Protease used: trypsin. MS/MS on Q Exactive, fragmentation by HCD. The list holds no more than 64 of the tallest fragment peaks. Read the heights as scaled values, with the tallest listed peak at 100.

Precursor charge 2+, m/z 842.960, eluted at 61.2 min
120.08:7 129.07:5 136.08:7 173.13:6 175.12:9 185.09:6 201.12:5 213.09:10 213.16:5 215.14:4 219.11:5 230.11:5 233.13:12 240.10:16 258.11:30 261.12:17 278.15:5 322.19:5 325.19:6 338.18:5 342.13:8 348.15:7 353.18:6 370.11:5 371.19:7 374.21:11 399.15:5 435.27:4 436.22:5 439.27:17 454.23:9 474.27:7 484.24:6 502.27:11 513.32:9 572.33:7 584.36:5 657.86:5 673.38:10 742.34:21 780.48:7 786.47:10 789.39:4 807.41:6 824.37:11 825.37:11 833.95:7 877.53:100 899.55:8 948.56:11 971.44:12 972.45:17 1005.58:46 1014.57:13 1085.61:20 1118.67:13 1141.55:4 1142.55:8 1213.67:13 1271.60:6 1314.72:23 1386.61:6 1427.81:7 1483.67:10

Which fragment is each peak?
{"imm(F)": 120.08, "y1": 175.12, "a2": 230.11, "b2-18": 240.10, "b2": 258.11, "y2": 322.19, "b3-18": 353.18, "b3": 371.19, "y3": 435.27, "b4-18": 454.23, "y4": 572.33, "y11^2+": 657.86, "y5": 673.38, "y6": 786.47, "p-18^2+": 833.95, "y7": 899.55, "y8": 1014.57, "y9": 1085.61, "y10": 1213.67, "y11": 1314.72, "y12": 1427.81}

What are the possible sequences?
EQITQADILTHIFR, fairly confident

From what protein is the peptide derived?
Uncharacterized protein (PSYICH_LOCUS1579, A0A9P0CEA1), residues 94 to 107.